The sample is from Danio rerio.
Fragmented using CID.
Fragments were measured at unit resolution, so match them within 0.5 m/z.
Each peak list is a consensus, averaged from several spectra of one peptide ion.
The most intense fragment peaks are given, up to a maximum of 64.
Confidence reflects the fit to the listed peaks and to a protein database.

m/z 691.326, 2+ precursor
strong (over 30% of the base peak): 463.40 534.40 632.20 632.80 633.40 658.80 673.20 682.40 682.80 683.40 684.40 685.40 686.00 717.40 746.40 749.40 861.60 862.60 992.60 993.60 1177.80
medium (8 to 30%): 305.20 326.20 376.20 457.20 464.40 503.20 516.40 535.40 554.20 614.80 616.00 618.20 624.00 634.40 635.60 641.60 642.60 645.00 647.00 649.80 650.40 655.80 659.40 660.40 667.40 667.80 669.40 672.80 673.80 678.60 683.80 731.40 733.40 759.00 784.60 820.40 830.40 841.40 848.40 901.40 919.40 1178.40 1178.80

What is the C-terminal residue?
Lysine, i.e. K.

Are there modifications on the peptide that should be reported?
Reportable modification: yes; oxidation on M2.

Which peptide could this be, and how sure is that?
GM[Oxidation]GGAMDLVASAGTK, 0.98

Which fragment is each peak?
305.20: y3, 376.20: y4, 463.40: y5, 464.40: y5 M+1, 503.20: b6-18, 516.40: y6-18, 534.40: y6, 535.40: y6 M+1, 618.20: b7-18, 633.40: y7, 634.40: y7 M+1, 682.40: precursor-18(2+), 731.40: b8-18, 746.40: y8, 749.40: b8, 830.40: b9-18, 848.40: b9, 861.60: y9, 862.60: y9 M+1, 901.40: b10-18, 919.40: b10, 992.60: y10, 993.60: y10 M+1, 1177.80: y13